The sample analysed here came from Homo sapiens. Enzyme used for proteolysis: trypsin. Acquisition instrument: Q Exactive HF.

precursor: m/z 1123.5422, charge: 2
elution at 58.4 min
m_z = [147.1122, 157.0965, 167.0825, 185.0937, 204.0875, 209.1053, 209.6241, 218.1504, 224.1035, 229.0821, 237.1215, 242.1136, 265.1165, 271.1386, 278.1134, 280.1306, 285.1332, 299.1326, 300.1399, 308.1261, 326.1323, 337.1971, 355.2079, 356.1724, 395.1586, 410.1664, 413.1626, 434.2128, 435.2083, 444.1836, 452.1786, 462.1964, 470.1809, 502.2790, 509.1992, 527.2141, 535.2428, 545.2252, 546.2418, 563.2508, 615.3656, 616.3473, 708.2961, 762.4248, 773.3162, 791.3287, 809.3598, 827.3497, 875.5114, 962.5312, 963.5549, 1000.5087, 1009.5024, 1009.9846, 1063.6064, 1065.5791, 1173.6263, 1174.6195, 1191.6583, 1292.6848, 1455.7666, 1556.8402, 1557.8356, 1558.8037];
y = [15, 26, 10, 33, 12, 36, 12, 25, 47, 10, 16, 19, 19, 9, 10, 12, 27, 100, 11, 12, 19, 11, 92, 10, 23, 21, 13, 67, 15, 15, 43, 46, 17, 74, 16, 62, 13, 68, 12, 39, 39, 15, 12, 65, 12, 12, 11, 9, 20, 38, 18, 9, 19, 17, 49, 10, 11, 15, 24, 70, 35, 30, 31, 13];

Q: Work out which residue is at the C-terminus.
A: K = lysine.

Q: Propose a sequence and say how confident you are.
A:
1. (+42.01)-GEPSGGYTYTQTSIFLFHAK (secure, 99%)

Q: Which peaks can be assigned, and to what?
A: 147.1122 y1+ | 218.1504 y2+ | 355.2079 y3+ | 502.2790 y4+ | 615.3656 y5+ | 762.4248 y6+ | 875.5114 y7+ | 962.5312 y8+ | 1063.6064 y9+ | 1191.6583 y10+ | 1292.6848 y11+ | 1455.7666 y12+ | 1556.8402 y13+ | 1009.5024 y18++ | 229.0821 b2+ | 326.1323 b3+ | 413.1626 b4+ | 470.1809 b5+ | 527.2141 b6+ | 791.3287 b8+ | 337.1971 y3-H2O+ | 1173.6263 y10-H2O+ | 1174.6195 y10-NH3+ | 1000.5087 y18-H2O++ | 308.1261 b3-H2O+ | 395.1586 b4-H2O+ | 452.1786 b5-H2O+ | 509.1992 b6-H2O+ | 773.3162 b8-H2O+ | 157.0965 internal-PS-CO | 167.0825 internal-PS-H2O | 185.0937 internal-PS | 209.1053 internal-HA | 224.1035 internal-PSG-H2O | 237.1215 internal-YT-CO | 242.1136 internal-PSG | 265.1165 internal-YT | 278.1134 internal-GGY | 285.1332 internal-FH | 299.1326 internal-PSGG | 356.1724 internal-FHA | 462.1964 internal-PSGGY | 1557.8356 y13+ isotope

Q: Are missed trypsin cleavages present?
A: Count: 0.

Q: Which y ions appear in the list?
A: y1, y2, y3, y4, y5, y6, y7, y8, y9, y10, y11, y12, y13 and y18.